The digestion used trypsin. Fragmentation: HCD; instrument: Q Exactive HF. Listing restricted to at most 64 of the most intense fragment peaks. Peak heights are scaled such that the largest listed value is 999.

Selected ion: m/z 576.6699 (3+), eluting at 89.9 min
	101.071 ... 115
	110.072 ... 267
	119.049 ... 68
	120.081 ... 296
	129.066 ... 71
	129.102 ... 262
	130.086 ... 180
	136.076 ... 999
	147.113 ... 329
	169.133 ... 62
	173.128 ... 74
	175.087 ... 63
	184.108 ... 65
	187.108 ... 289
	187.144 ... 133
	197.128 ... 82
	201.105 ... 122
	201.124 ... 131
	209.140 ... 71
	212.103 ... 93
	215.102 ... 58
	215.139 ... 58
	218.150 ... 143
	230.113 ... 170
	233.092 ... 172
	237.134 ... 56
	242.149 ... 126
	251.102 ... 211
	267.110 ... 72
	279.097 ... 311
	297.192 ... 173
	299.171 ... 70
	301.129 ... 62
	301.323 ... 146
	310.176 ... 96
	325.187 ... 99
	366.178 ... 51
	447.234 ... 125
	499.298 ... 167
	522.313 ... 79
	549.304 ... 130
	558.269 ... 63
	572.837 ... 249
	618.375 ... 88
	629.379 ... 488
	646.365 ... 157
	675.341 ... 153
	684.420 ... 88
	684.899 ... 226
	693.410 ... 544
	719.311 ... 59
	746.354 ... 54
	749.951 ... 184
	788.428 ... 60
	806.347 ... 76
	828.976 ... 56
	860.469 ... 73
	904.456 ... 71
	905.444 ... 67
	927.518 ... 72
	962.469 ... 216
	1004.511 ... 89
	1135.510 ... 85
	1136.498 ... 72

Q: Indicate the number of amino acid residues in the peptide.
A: Residue count: 17.

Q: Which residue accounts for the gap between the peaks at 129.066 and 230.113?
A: Gap: 101.047 | Match: threonine (T) | Residue mass: 101.048

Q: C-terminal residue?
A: Residue: lysine (K).

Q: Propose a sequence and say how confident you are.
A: AGTLQLTVERLSGALAK
Probability correct: 0.99
Other contenders: none in contention

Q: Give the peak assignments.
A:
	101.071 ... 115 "a2"
	110.072 ... 267 "?"
	119.049 ... 68 "?"
	120.081 ... 296 "?"
	129.066 ... 71 "b2"
	129.102 ... 262 "y1-H2O"
	130.086 ... 180 "y1-NH3"
	136.076 ... 999 "?"
	147.113 ... 329 "y1"
	169.133 ... 62 "?"
	173.128 ... 74 "?"
	175.087 ... 63 "?"
	184.108 ... 65 "?"
	187.108 ... 289 "?"
	187.144 ... 133 "?"
	197.128 ... 82 "?"
	201.105 ... 122 "?"
	201.124 ... 131 "y2-NH3"
	209.140 ... 71 "?"
	212.103 ... 93 "b3-H2O"
	215.102 ... 58 "?"
	215.139 ... 58 "?"
	218.150 ... 143 "y2"
	230.113 ... 170 "b3"
	233.092 ... 172 "?"
	237.134 ... 56 "?"
	242.149 ... 126 "internal-GAL"
	251.102 ... 211 "?"
	267.110 ... 72 "?"
	279.097 ... 311 "?"
	297.192 ... 173 "?"
	299.171 ... 70 "?"
	301.129 ... 62 "?"
	301.323 ... 146 "?"
	310.176 ... 96 "?"
	325.187 ... 99 "b4-H2O"
	366.178 ... 51 "?"
	447.234 ... 125 "?"
	499.298 ... 167 "?"
	522.313 ... 79 "y10++"
	549.304 ... 130 "?"
	558.269 ... 63 "?"
	572.837 ... 249 "y11++"
	618.375 ... 88 "?"
	629.379 ... 488 "y12++"
	646.365 ... 157 "?"
	675.341 ... 153 "?"
	684.420 ... 88 "?"
	684.899 ... 226 "y13-NH3++"
	693.410 ... 544 "y13++"
	719.311 ... 59 "?"
	746.354 ... 54 "?"
	749.951 ... 184 "y14++"
	788.428 ... 60 "?"
	806.347 ... 76 "?"
	828.976 ... 56 "?"
	860.469 ... 73 "?"
	904.456 ... 71 "?"
	905.444 ... 67 "?"
	927.518 ... 72 "y9-NH3"
	962.469 ... 216 "?"
	1004.511 ... 89 "?"
	1135.510 ... 85 "?"
	1136.498 ... 72 "?"